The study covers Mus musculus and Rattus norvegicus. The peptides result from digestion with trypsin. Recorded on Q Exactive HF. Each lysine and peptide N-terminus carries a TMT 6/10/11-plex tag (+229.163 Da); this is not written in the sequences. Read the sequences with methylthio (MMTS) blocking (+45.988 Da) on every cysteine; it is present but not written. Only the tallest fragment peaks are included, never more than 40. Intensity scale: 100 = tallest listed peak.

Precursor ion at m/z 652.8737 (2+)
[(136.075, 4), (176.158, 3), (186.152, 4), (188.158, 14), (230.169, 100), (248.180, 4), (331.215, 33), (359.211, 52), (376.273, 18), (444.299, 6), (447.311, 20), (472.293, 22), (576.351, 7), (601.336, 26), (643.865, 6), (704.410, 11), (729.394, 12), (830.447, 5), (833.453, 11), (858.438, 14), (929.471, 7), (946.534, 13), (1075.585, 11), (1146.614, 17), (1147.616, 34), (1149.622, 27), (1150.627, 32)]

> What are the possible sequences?
ELEQEAK, high

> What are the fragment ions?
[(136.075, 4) unassigned, (176.158, 3) unassigned, (186.152, 4) unassigned, (188.158, 14) unassigned, (230.169, 100) tag ion, (248.180, 4) unassigned, (331.215, 33) a1+, (359.211, 52) b1+, (376.273, 18) y1+, (444.299, 6) a2+, (447.311, 20) y2+, (472.293, 22) b2+, (576.351, 7) y3+, (601.336, 26) b3+, (643.865, 6) precursor-H2O++, (704.410, 11) y4+, (729.394, 12) b4+, (830.447, 5) a5+, (833.453, 11) y5+, (858.438, 14) b5+, (929.471, 7) b6+, (946.534, 13) y6+, (1075.585, 11) unassigned, (1146.614, 17) unassigned, (1147.616, 34) unassigned, (1149.622, 27) unassigned, (1150.627, 32) unassigned]

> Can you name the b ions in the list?
b1, b2, b3, b4, b5 and b6.

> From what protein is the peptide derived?
Microfibrillar-associated protein 1A (Mfap1a, C0HKD8, Mus musculus), residues 224 to 230 (not unique: other genes encoding it, 7).

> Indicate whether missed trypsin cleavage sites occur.
No.